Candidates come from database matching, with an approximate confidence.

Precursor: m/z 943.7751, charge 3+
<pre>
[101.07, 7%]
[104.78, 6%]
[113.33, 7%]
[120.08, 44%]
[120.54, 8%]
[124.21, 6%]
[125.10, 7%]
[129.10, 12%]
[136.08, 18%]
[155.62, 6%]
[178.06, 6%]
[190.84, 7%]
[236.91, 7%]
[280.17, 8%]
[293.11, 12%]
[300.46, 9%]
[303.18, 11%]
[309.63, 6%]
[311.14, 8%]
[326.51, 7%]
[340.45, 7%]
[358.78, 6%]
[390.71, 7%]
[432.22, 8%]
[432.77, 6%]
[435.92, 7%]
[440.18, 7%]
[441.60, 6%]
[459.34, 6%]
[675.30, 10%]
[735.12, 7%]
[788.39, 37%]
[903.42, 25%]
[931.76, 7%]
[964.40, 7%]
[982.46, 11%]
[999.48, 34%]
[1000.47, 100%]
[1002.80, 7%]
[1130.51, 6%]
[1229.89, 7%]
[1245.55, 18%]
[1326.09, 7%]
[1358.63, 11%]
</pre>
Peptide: FNKDQQSAFYEILNMPN(deam)LNEEQR, 0.85
Modified residues: deamidation on N17
Theoretical neutral mass: 2828.3076 Da
Bonds covered: 8 of 22
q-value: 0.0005
Species: Staphylococcus aureus
Stretches of unproven order: F1-I12, N14-M15, N19-E20, Q22-R23
Peaks accounted for: {"1000.47": "y8", "120.08": "imm. F", "788.39": "y6", "903.42": "y7", "1245.55": "y10", "136.08": "imm. Y", "293.11": "internal YE", "982.46": "y8-H2O", "1358.63": "y11", "303.18": "y2", "675.30": "y5", "432.22": "y3", "311.14": "internal FY", "440.18": "internal FYE", "101.07": "imm. Q"}

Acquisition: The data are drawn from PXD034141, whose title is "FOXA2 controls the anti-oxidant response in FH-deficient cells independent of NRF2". The biological source of the sample is Mus musculus. Enzymatic digestion was performed using trypsin. Fragmentation: HCD; instrument: Q Exactive HF.